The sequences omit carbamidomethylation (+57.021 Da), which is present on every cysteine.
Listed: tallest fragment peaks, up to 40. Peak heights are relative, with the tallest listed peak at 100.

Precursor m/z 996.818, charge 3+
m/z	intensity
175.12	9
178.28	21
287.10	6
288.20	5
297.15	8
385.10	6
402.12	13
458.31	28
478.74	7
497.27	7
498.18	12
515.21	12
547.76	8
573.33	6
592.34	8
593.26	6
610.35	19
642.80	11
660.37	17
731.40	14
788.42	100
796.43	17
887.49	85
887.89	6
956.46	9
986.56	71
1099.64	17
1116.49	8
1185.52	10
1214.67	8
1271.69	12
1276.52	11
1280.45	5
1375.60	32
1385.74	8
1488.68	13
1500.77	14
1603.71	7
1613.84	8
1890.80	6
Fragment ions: 175.12 is y_1+ +R, 288.20 is y_2+ +I, 458.31 is y_4+ +GI, 573.33 is y_5+ +D, 660.37 is y_6+ +S, 731.40 is y_7+ +A, 788.42 is y_8+ +G, 887.49 is y_9+ +V, 986.56 is y_10+ +V, 1099.64 is y_11+ +I, 1214.67 is y_12+ +D, 1271.69 is y_13+ +G, 1385.74 is y_14+ +N, 1500.77 is y_15+ +D, 1613.84 is y_16+ +L, 497.27 is b_5+, 610.35 is b_6+ +I, 796.43 is b_7+ +W, 956.46 is b_8+ +C, 1116.49 is b_9+ +C, 1276.52 is b_10+ +C, 1375.60 is b_11+ +V, 1488.68 is b_12+ +L, 1603.71 is b_13+ +D, 592.34 is b_6-H2O+, 287.10 is internal DNG, 297.15 is internal PAQ, 402.12 is internal DNGD
First choice: LPAQSIWCCCVLDNGDIVVGASDGIIR (confident)
Mods: only the fixed ones
Share of listed intensity explained: 84%
Bonds covered: 21 of 26
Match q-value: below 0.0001
From protein: Phospholipase A-2-activating protein (PLAA, Q9Y263)
Position in protein: 269-295
Taxon: Homo sapiens
Neutral mass: 2987.432 Da
Order not shown by the fragments: L1-S5, G24-I25

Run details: The material is from Homo sapiens. Sample conditions: strain: U2OS; material: cells; genotype: overexpression of TMEM55B-GFP; extract: GFP immunoprecipitation, gel bands. The protease here was trypsin. How were the spectra acquired? On Orbitrap Fusion Lumos, using HCD.